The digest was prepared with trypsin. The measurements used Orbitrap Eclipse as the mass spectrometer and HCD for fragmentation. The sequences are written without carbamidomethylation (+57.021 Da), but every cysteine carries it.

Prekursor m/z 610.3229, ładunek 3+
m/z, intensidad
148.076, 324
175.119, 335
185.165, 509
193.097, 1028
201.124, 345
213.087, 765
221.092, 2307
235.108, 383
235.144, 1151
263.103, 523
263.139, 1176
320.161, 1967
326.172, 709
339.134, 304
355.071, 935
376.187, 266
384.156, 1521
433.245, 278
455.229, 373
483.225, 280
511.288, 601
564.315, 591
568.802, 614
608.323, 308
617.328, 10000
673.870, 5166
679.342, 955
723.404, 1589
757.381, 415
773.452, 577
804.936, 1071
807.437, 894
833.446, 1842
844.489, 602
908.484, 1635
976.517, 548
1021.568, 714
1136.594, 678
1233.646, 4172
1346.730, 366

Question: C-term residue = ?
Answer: R = arginine.

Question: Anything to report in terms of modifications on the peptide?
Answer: No reportable modification.

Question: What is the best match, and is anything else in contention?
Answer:
1) YGYVLPDITKDELFR | confident, 99%

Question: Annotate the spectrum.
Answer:
m/z 617.328: y10^2
m/z 673.870: y11^2
m/z 1233.646: y10
m/z 221.092: b2
m/z 320.161: int. GYV
m/z 833.446: y14^2
m/z 908.484: y7
m/z 723.404: y12^2
m/z 384.156: b3
m/z 263.139: int. YV
m/z 235.144: int. YV-28
m/z 804.936: y13^2
m/z 193.097: a2
m/z 679.342: y5
m/z 807.437: y6
m/z 213.087: int. PD
m/z 1021.568: y8
m/z 326.172: int. LPD
m/z 1136.594: y9
m/z 568.802: y9^2
m/z 511.288: y8^2
m/z 564.315: y4
m/z 455.229: a4
m/z 1346.730: y11
m/z 175.119: y1
m/z 608.323: y10-18^2
m/z 483.225: b4
m/z 433.245: int. GYVL